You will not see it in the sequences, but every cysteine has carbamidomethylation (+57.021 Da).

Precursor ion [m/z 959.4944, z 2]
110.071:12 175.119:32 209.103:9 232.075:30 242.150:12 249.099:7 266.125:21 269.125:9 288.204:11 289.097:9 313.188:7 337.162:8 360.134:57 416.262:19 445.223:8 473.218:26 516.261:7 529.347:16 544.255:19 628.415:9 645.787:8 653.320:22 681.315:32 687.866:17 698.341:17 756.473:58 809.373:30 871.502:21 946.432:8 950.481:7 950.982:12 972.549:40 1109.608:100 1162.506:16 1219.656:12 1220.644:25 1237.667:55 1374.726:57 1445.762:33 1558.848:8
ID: ACQLAHQHTDQVIQLR
Certainty: 0.99
Close rivals: n/a
Modifications: only the fixed ones
Elemental formula: C80H132N28O25S
Monoisotopic mass: 1916.9639 Da
Bond coverage: 14 of 15
Neutral mass: 1916.974 Da
Residues the ladder does not order: A1-C2
Annotation:
110.071 → imm(H)
175.119 → y1
209.103 → AH internal
232.075 → b2
242.150 → QL internal
266.125 → HQ internal
288.204 → y2
289.097 → CQ internal
313.188 → QLA internal
337.162 → AHQ internal
360.134 → b3
416.262 → y3
445.223 → a4
473.218 → b4
516.261 → a5
529.347 → y4
544.255 → b5
628.415 → y5
645.787 → b11²⁺
653.320 → a6
681.315 → b6
687.866 → y11²⁺
756.473 → y6
809.373 → b7
871.502 → y7
946.432 → b8
950.481 → p-H2O²⁺
950.982 → p-NH3²⁺
972.549 → y8
1109.608 → y9
1162.506 → b10
1219.656 → y10-H2O
1220.644 → y10-NH3
1237.667 → y10
1374.726 → y11
1445.762 → y12
1558.848 → y13

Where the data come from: Taxon: Homo sapiens. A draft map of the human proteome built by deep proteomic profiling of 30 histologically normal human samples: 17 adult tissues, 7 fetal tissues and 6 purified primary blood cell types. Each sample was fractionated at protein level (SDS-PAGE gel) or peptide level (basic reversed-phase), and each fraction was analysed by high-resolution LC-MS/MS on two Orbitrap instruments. Experimental condition: clinical group: histologically normal; time: adult; material: liver; extract: SDS-PAGE gel protein fractionation; method: gel fractionation, LTQ Orbitrap Elite; fraction: 12. Peptides were generated by digestion with trypsin. Fragmentation by HCD.